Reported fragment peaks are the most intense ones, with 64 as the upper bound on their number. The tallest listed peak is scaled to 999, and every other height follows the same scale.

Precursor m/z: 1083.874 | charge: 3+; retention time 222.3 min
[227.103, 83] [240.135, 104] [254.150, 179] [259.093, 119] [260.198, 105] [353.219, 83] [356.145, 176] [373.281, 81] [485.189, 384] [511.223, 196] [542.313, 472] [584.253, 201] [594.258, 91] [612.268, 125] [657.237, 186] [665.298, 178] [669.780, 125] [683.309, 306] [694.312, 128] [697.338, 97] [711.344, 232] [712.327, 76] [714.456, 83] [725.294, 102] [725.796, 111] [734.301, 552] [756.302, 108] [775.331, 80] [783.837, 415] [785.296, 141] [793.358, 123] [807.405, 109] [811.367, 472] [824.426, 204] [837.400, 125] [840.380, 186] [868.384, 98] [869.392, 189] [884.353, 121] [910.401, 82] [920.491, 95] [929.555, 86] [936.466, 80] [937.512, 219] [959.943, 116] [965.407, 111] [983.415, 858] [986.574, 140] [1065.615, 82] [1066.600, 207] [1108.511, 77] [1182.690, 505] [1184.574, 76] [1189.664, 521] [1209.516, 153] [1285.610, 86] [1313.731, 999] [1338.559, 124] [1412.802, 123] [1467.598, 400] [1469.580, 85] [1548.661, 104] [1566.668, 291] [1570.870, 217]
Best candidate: VTYM(ox)TAQGDPEEEVIGTVMVPGSQNNLLLK
Confidence: near certain
Not ruled out: none close
Share of listed intensity explained: 61% | Cleavages seen: 20 of 29 | From protein: Collagen alpha-1(XIV) chain (COL14A1, Q05707) | Position in protein: 767-796 | Species: Homo sapiens | Stretches of unproven order: V1-M4, P10-E11, G16-T17, S23-Q24, N25-L27, L29-K30
Explained peaks:
y12	1313.731
b9	983.415
y11	1182.690
y10 2+	542.313
b7	811.367
b13	1467.598
int. PEEE	485.189
b6	683.309
b14	1566.668
y15	1570.870
y10-NH3	1066.600
b4	511.223
int. VPG	254.150
b6-H2O	665.298
int. PEE	356.145
b11	1209.516
y9	986.574
b5	612.268
b12	1338.559
y13	1412.802
b7-H2O	793.358
int. EE	259.093
b9-H2O	965.407
y2	260.198
b14-H2O	1548.661
b8	868.384
int. PEEEVI	697.338
b5-H2O	594.258
y8	929.555
y6	714.456
int. PE	227.103
y10-H2O	1065.615
y3	373.281

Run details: The analysed material came from Homo sapiens. Experimental condition: material: high-grade serous ovarian tumour tissue; clinical group: high-grade serous ovarian cancer. enzyme=trypsin. Precursors were fragmented using HCD.